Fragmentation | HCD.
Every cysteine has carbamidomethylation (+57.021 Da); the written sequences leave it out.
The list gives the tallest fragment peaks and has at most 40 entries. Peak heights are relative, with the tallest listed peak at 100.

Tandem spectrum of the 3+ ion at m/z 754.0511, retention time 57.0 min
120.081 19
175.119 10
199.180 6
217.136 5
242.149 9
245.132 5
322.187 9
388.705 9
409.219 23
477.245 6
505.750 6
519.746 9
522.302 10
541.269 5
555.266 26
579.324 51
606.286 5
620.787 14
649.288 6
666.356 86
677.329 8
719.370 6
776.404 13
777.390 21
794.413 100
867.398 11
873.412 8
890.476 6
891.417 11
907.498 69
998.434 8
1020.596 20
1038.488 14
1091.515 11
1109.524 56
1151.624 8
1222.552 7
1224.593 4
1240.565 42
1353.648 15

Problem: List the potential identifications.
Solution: ELPHELGDFAMLLQSGLSFR
Confidence in the match: confident, 99%
Could also be: none

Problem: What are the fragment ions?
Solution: y1 (175.12), y2 (322.19), y3 (409.22), y4 (522.30), y5 (579.32), y6 (666.36), y7 (794.41), y8 (907.50), y10 (1151.62), b4 (477.25), b5 (606.29), b6 (719.37), b8 (891.42), b9 (1038.49), b9^2 (519.75), b10 (1109.52), b10^2 (555.27), b11 (1240.57), b11^2 (620.79), b12 (1353.65), b12^2 (677.33), y7-NH3 (777.39), y8-NH3 (890.48), b8-H2O (873.41), b10-H2O (1091.52), b11-H2O (1222.55), ML-CO internal (217.14), LQ internal (242.15), ML internal (245.13), F immonium (120.08)

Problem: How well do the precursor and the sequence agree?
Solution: Since the calculated m/z is 754.0525, the error works out to -1.9 ppm.

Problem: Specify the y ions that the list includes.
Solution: y1, y2, y3, y4, y5, y6, y7, y8 and y10.

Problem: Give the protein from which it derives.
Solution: Zinc transporter ZIP5 (SLC39A5, Q6ZMH5), residues 424 to 443.

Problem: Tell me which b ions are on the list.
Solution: b4, b5, b6, b8, b9, b10, b11 and b12.